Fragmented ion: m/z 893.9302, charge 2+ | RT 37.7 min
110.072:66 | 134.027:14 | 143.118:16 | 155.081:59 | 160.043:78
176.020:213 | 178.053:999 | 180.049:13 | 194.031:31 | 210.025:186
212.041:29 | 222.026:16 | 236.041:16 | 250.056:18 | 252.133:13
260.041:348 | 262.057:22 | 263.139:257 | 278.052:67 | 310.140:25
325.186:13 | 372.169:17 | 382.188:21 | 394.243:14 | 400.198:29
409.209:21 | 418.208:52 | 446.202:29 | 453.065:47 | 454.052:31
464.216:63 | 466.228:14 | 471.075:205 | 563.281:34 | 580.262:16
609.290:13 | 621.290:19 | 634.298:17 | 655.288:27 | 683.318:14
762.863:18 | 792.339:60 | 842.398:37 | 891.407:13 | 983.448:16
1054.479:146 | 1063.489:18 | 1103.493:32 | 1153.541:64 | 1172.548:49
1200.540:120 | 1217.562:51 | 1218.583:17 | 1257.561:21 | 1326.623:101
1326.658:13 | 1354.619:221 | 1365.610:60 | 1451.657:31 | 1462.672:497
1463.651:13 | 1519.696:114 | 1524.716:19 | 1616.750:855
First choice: GLPGPPDVPDHAAYHPF
Assignment confidence: 0.99
Other possibilities: none
Molecular formula: C84H115N21O23
Error: -0.9 ppm
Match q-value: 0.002
Taxon: Homo sapiens
Residues the ladder does not order: G1-L2, P6-V8, P9-D10, H11-A12, A13-Y14, P16-F17
Peaks accounted for:
110.072	imm H
143.118	a2
252.133	internal PGP
263.139	y2
310.140	internal PPD
325.186	b4
372.169	internal AYH
382.188	y3-H2O
400.198	y3
409.209	internal PPDV
464.216	internal PGPPD
563.281	internal PGPPDV
621.290	internal PPDVPD
634.298	y5
683.318	y12 2+
762.863	b15 2+
842.398	y7
1054.479	y9
1365.610	y12
1462.672	y13
1519.696	y14
1524.716	b15
1616.750	y15

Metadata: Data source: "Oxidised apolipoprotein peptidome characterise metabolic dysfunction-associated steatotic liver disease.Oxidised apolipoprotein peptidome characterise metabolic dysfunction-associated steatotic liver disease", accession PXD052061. Biological source: Homo sapiens. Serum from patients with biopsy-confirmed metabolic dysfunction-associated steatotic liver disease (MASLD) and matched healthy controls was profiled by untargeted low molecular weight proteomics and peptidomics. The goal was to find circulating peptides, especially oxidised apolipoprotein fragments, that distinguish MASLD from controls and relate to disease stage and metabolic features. Experimental condition: material: serum. Enzyme field: none; sample not digested. MS instrument: Q Exactive.